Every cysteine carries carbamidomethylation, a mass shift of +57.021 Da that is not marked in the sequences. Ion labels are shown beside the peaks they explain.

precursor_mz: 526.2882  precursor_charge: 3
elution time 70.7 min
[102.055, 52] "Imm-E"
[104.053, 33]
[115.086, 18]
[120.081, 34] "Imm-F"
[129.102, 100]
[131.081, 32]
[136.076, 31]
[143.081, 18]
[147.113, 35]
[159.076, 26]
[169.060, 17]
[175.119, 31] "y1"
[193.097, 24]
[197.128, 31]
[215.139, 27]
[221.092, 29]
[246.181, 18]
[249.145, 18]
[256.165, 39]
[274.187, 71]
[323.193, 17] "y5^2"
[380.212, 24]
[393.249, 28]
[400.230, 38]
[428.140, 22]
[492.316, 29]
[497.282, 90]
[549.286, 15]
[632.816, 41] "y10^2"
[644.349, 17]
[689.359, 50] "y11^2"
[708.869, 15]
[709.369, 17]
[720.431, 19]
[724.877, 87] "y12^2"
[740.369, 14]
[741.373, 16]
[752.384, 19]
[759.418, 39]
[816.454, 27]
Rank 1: KAIFDEIDNSLRR
Match confidence: probable, 90%
Modifications: none
Formula: C68H113N21O22
Apparently also in the isolation window: AALVYGQMNEPPGAR, 3+, precursor 525.26. Ions: b2 143.08, b3 256.17, y4 400.23, y5 497.28, y7 740.37

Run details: Digestion protease: trypsin. MS2 spectra: HCD, acquired on Orbitrap Exploris 480.